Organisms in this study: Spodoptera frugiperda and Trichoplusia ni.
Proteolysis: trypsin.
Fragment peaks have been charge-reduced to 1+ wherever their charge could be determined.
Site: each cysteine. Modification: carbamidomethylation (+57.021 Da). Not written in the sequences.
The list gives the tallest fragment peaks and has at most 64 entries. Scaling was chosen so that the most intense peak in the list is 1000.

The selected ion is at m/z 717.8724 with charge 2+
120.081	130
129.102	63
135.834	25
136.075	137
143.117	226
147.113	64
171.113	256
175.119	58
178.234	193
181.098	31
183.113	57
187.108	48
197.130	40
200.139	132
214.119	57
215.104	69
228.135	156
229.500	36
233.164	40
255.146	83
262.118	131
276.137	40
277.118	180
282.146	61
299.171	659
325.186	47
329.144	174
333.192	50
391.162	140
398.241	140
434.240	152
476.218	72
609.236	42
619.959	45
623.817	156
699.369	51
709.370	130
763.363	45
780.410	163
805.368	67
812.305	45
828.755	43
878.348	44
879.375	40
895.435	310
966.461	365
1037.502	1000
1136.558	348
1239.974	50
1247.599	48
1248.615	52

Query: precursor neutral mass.
1433.730 Da, from (m/z − 1.00728) × 2.

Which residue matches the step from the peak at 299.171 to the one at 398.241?
The interval measures 99.070 and matches valine (V), residue mass 99.068.

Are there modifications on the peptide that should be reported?
Nope.

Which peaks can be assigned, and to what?
120.08 [imm(F)] | 129.10 [y1-H2O] | 143.12 [a2] | 147.11 [y1] | 171.11 [b2] | 200.14 [VQ-CO internal] | 228.14 [VQ internal] | 276.14 [FQ internal] | 282.15 [b3-NH3] | 299.17 [b3] | 329.14 [AADA internal] | 333.19 [y2] | 398.24 [b4] | 434.24 [y3] | 623.82 [y11-H2O++] | 709.37 [y5] | 780.41 [y6] | 895.44 [y7] | 966.46 [y8] | 1037.50 [y9] | 1136.56 [y10] | 1247.60 [y11-NH3]

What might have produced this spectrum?
AVQVAADAFQTWK - 0.99